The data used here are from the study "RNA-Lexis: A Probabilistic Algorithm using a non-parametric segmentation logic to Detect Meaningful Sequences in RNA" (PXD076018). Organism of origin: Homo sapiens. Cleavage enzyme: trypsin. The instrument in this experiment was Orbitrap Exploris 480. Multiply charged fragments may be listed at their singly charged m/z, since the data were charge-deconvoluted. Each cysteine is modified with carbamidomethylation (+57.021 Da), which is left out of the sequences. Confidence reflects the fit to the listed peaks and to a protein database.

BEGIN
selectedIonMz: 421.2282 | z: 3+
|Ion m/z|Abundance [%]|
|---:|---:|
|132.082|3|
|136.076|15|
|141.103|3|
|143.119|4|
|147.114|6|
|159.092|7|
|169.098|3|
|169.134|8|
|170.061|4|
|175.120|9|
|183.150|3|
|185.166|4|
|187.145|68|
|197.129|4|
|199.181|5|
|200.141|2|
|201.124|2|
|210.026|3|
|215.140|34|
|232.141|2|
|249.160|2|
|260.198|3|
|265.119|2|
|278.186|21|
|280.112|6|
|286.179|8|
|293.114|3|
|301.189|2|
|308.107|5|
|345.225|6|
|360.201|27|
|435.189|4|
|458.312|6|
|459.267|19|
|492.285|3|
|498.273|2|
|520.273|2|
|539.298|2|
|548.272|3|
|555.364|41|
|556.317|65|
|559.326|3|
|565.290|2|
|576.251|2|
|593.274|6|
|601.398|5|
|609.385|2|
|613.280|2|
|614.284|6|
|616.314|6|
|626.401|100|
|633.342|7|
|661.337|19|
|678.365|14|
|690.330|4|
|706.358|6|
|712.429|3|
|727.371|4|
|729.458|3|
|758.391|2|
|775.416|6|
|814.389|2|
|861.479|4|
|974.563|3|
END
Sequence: WKDYLPVGQR (confidence 99%)
Modified residues: none
Chemical formula: C59H88N16O15
Calculated mass: 1260.6615 Da
Intensity explained: 27%
Order not shown by the fragments: W1-Y4, G8-Q9
Labelled peaks:
136.076 imm(Y)
159.092 imm(W)
175.120 y1
360.201 y3
459.267 y4
539.298 y5-NH3
556.317 y5
576.251 b4-NH3
593.274 b4
678.365 a5
706.358 b5